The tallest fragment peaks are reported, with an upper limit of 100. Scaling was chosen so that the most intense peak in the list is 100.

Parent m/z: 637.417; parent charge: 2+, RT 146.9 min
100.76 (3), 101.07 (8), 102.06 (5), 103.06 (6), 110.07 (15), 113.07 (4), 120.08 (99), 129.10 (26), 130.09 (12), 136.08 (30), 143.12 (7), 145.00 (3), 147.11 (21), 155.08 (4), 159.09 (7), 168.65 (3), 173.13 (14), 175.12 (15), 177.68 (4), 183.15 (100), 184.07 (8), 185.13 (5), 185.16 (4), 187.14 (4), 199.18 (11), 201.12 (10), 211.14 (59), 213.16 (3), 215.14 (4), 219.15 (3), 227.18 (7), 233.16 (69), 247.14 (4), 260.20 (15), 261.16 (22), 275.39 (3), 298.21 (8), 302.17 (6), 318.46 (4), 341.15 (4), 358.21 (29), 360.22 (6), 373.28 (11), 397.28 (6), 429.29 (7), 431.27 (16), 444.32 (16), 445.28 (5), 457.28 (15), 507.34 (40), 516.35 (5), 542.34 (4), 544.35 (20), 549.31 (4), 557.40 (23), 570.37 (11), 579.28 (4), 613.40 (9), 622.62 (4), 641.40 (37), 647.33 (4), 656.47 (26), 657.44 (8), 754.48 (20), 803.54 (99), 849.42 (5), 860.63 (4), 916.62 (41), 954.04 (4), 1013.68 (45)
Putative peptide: LFPLFVLALLK
Match probability: 0.99
Modifications: none; Theoretical neutral mass: 1272.8210 Da; Share of listed intensity explained: 76%; Backbone bonds with an ion: 9 of 10; From protein: Protein transport protein Sec24A (Sec24a, Q3U2P1); Residues: 895-905; Protein's organism: Mus musculus; Residues whose order the peaks leave open: L1-F2
Ions assigned: immonium F 120.08; y1-H2O+ 129.10; y1-NH3+ 130.09; y1+ 147.11; int(PL-CO) 183.15; int(LA) 185.13; int(VL-CO) 185.16; int(LL-CO) 199.18; int(PL) 211.14; int(VL) 213.16; int(FV-CO) 219.15; int(LL) 227.18; a2+ 233.16; int(FV) 247.14; y2+ 260.20; b2+ 261.16; int(LAL) 298.21; b3+ 358.21; y3+ 373.28; int(VLAL) 397.28; int(FVLA) 431.27; y4+ 444.32; int(PLFV) 457.28; y9++ 507.34; y5+ 557.40; int(PLFVL) 570.37; int(PLFVLA) 641.40; y6+ 656.47; y7+ 803.54; y8+ 916.62; y9+ 1013.68

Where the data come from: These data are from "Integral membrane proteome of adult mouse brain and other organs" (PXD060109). The biological material was derived from Mus musculus. Proteolysis was carried out with trypsin.